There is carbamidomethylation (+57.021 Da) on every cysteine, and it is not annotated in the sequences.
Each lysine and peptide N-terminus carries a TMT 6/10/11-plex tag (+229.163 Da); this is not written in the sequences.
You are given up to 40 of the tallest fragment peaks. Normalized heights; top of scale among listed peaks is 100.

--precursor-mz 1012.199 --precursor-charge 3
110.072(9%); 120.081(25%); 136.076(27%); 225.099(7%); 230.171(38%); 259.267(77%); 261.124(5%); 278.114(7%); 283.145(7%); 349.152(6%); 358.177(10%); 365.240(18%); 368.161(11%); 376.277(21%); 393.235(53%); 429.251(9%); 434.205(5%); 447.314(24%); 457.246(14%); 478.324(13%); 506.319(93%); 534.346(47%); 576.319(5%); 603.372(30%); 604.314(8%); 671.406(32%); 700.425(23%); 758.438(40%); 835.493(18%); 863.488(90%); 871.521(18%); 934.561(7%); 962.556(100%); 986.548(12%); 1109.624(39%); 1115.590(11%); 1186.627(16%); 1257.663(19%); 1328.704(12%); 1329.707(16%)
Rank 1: YLPPYVFYGVNYAAAEDISHSAK picked at isotope +1 (90%)
Elemental formula: C138[13C]8H211N29[15N]2O39
Bonds covered: 19 of 22
Protein: General stress protein 14 (ywrO, P80871)
Organism: Bacillus subtilis
Order not fixed by the main ion series: Y8-G9, V10-Y12
Annotated peaks:
110.072(9%) (imm. H); 120.081(25%) (imm. F); 136.076(27%) (imm. Y); 225.099(7%) (int SH); 230.171(38%) (whole tag); 259.267(77%) (?); 261.124(5%) (int PY); 278.114(7%) (int NY); 283.145(7%) (?); 349.152(6%) (int NYA); 358.177(10%) (int PPY); 365.240(18%) (a1); 368.161(11%) (int FYG); 376.277(21%) (y1); 393.235(53%) (b1); 429.251(9%) (?); 434.205(5%) (int YGVN); 447.314(24%) (y2); 457.246(14%) (int PPYV); 478.324(13%) (a2); 506.319(93%) (b2); 534.346(47%) (y3); 576.319(5%) (?); 603.372(30%) (b3); 604.314(8%) (int PPYVF); 671.406(32%) (y4); 700.425(23%) (b4); 758.438(40%) (y5); 835.493(18%) (a5); 863.488(90%) (b5); 871.521(18%) (y6); 934.561(7%) (a6); 962.556(100%) (b6); 986.548(12%) (y7); 1109.624(39%) (b7); 1115.590(11%) (y8); 1186.627(16%) (y9); 1257.663(19%) (y10); 1328.704(12%) (y11); 1329.707(16%) (b9)

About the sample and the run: Sample from Bacillus subtilis PY79. Sample conditions: strain: PY79; material: mature spores; extract: high pH reversed-phase peptide fraction; fraction: 5. The digesting enzyme was trypsin. Measurements were performed with Orbitrap Fusion as the instrument.